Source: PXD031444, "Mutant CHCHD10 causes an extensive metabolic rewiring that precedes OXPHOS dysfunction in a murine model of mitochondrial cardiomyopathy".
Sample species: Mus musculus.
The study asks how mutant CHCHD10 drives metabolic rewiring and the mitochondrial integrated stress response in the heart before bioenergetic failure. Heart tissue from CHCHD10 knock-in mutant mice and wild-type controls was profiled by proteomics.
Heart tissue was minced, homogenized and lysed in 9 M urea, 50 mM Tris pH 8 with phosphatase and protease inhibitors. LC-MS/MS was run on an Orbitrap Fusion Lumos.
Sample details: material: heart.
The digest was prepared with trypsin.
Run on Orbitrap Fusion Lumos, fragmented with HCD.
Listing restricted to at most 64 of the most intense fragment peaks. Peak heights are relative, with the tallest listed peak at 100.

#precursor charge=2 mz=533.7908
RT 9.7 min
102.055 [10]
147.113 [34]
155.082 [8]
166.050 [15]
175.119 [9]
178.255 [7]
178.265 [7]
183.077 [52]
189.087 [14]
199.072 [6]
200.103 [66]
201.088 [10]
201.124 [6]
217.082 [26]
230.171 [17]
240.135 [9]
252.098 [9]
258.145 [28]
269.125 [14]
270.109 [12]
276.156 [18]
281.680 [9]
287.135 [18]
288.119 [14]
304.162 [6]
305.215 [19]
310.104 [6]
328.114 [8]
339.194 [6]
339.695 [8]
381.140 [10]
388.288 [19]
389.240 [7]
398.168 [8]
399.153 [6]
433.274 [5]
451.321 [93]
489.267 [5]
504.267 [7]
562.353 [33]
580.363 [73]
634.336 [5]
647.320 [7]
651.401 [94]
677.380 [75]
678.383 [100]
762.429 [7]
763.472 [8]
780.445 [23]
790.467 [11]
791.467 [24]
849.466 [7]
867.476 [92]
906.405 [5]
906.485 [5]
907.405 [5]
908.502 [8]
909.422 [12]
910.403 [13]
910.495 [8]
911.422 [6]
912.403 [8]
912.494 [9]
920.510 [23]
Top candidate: AQSEAEK[+304.2071]
Confidence: 0.99
Mods: a TMTpro tag on K7 | Chemical formula: C38[13C]7H76N10[15N]2O17 | Calculated monoisotopic mass: 1065.5627 Da | Matched intensity: 54% | Neutral mass: 1065.567 Da
Interpreted peaks: 102.06 [imm E]; 183.08 [b2-NH3]; 189.09 [SE-CO internal]; 199.07 [SE-H2O internal]; 200.10 [b2]; 201.09 [EA internal]; 217.08 [SE internal]; 269.13 [b3-H2O]; 270.11 [b3-NH3]; 287.14 [b3]; 288.12 [SEA internal]; 305.22 [whole tag]; 398.17 [b4-H2O]; 399.15 [b4-NH3]; 451.32 [y1]; 489.27 [y6-H2O^2+]; 562.35 [y2-H2O]; 580.36 [y2]; 651.40 [y3]; 762.43 [y4-H2O]; 780.45 [y4]; 849.47 [y5-H2O]; 867.48 [y5]